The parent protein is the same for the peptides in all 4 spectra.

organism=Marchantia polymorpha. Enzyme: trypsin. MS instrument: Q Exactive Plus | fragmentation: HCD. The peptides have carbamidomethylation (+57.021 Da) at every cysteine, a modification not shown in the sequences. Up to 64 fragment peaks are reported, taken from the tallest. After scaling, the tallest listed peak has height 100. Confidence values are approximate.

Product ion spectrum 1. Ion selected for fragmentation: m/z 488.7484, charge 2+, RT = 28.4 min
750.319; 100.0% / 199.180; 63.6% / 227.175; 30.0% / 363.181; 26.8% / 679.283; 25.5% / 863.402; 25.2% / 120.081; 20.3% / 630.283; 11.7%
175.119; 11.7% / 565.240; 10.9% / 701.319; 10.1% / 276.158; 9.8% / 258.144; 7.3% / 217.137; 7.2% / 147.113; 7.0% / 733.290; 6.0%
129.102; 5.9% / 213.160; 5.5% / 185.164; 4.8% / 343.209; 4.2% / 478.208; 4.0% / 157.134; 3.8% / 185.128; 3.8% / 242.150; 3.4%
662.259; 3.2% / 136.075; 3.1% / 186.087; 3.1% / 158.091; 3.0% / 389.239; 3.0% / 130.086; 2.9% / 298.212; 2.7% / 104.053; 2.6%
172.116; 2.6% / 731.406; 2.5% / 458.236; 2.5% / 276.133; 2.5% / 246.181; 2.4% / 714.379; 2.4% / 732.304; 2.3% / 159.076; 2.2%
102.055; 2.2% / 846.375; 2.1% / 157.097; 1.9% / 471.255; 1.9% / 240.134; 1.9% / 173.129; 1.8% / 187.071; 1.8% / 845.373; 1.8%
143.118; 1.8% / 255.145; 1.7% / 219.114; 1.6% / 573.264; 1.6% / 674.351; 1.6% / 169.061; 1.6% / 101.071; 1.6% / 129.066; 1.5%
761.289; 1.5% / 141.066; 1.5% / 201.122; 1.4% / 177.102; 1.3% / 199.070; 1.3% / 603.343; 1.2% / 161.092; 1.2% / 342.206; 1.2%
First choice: ILANSDGMR [0.99]
Explained peaks:
y1: 175.12
y3: 363.18
y4: 478.21
y5: 565.24
y6: 679.28
y7: 750.32
y8: 863.40
b2: 227.18
b3: 298.21
y1-NH3: 158.09
y6-NH3: 662.26
y7-H2O: 732.30
y7-NH3: 733.29
y8-NH3: 846.38
a2: 199.18
int. LA-CO: 157.13
int. LA: 185.13
int. AN: 186.09
imm M: 104.05

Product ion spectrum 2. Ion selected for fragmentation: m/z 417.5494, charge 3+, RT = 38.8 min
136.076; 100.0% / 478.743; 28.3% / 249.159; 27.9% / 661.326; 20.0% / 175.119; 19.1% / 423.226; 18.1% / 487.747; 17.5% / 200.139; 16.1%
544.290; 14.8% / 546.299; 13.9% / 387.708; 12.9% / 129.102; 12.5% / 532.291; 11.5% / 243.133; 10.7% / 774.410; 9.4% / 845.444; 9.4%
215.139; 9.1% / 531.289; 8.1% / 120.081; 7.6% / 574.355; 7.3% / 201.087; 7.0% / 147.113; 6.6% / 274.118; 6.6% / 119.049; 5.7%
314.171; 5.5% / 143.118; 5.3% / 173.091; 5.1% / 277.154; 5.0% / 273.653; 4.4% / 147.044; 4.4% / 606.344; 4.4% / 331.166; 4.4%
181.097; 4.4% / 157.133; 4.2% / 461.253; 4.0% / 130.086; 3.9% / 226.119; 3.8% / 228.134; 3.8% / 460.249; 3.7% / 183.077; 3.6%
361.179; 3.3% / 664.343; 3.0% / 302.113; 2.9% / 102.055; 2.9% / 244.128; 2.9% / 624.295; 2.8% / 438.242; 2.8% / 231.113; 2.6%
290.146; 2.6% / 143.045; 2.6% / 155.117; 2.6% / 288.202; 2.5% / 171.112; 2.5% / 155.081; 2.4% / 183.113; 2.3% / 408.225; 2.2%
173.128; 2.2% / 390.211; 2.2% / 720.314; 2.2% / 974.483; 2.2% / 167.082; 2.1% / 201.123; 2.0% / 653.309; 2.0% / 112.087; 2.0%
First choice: YLEALDKQDR [0.99]
Explained peaks:
y1: 175.12
y2: 290.15
y4: 546.30
y4^2+: 273.65
y5: 661.33
y5^2+: 331.17
y6: 774.41
y6^2+: 387.71
y7: 845.44
y7^2+: 423.23
y8: 974.48
y8^2+: 487.75
y9^2+: 544.29
b2: 277.15
y8-H2O^2+: 478.74
a2: 249.16
int. EA-CO: 173.09
int. EA-H2O: 183.08
int. EA: 201.09
int. LE-CO: 215.14
int. LE: 243.13
int. DK: 244.13
int. LEA: 314.17
imm E: 102.06
imm R-NH3: 112.09
imm Y: 136.08

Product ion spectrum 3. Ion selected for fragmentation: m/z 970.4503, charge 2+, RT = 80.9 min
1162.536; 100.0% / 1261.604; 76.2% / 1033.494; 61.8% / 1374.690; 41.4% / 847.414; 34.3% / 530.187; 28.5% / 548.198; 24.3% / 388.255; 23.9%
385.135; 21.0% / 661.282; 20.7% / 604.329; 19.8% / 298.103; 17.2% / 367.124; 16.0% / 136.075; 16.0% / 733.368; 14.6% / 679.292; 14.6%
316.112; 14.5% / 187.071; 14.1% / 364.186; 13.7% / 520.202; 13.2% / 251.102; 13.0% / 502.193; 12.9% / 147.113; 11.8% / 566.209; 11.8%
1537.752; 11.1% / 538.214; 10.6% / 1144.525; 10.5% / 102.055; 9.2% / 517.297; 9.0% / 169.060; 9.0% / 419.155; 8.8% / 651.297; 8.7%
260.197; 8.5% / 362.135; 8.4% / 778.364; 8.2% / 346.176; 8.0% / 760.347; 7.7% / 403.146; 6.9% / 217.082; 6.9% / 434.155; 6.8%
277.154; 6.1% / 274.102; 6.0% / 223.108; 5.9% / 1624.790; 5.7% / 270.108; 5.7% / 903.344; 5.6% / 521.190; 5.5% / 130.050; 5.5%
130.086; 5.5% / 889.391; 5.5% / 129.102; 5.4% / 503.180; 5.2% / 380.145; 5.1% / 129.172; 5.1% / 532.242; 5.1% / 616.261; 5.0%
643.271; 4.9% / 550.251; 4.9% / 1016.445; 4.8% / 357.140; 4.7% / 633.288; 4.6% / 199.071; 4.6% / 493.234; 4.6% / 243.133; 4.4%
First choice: EGESYLVEWNESEGAIK [0.99]
Explained peaks:
y1: 147.11
y2: 260.20
y4: 388.26
y5: 517.30
y6: 604.33
y7: 733.37
y8: 847.41
y9: 1033.49
y10: 1162.54
y11: 1261.60
y12: 1374.69
y13: 1537.75
y14: 1624.79
b2: 187.07
b3: 316.11
b4: 403.15
b5: 566.21
b6: 679.29
b7: 778.36
y1-H2O: 129.10
y1-NH3: 130.09
y10-H2O: 1144.53
b2-H2O: 169.06
b3-H2O: 298.10
b4-H2O: 385.14
b5-H2O: 548.20
b6-H2O: 661.28
b7-H2O: 760.35
b8-H2O: 889.39
a1: 102.06
a5: 538.21
a6: 651.30
int. ES-H2O: 199.07
int. ES: 217.08
int. SY-CO: 223.11
int. SY: 251.10
int. GES: 274.10
int. YL: 277.15
int. SYL-H2O: 346.18
int. ESY-H2O: 362.14
int. SYL: 364.19
int. ESY: 380.15
imm Y: 136.08

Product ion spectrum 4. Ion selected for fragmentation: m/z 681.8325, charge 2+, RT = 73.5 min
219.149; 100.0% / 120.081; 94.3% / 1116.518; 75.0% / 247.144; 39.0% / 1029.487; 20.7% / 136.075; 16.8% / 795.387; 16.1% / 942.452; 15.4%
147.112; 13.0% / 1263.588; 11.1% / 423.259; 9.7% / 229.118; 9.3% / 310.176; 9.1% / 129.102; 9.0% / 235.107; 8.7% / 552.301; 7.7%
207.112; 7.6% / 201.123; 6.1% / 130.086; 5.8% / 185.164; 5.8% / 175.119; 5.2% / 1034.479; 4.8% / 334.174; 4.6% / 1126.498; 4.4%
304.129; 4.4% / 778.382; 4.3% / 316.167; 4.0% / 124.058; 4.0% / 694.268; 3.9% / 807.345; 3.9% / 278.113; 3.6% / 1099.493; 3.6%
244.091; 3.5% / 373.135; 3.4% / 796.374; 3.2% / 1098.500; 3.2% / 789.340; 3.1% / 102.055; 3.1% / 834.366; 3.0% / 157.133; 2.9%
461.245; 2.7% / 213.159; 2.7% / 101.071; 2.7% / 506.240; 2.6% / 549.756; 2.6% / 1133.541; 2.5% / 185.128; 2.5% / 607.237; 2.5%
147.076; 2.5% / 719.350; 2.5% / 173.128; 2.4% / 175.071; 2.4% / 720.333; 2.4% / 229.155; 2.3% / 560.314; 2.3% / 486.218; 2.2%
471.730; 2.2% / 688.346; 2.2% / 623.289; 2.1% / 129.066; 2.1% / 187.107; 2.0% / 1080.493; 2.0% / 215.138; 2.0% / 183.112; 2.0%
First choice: VFSSFNEELYK [0.99]
Explained peaks:
y1: 147.11
y2: 310.18
y3: 423.26
y4: 552.30
y6: 795.39
y7: 942.45
y7^2+: 471.73
y8: 1029.49
y9: 1116.52
y10: 1263.59
b2: 247.14
b3: 334.17
y1-H2O: 129.10
y1-NH3: 130.09
y8-H2O^2+: 506.24
y9-H2O: 1098.50
y9-NH3: 1099.49
y9-H2O^2+: 549.76
y10-H2O^2+: 623.29
b3-H2O: 316.17
a2: 219.15
int. SS-CO: 147.08
int. SS: 175.07
int. FS-CO: 207.11
int. FS: 235.11
int. NE: 244.09
int. NEE: 373.14
int. NEEL: 486.22
imm E: 102.06
imm F: 120.08
imm Y: 136.08

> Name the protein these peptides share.
CTLH domain-containing protein (AXG93_392s1340, A0A176WRY7).

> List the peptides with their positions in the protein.
YLEALDKQDR (81-90), VFSSFNEELYK (103-113), EGESYLVEWNESEGAIK (575-591), ILANSDGMR (669-677).

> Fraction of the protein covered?
They cover 47 of 1184 residues (4%).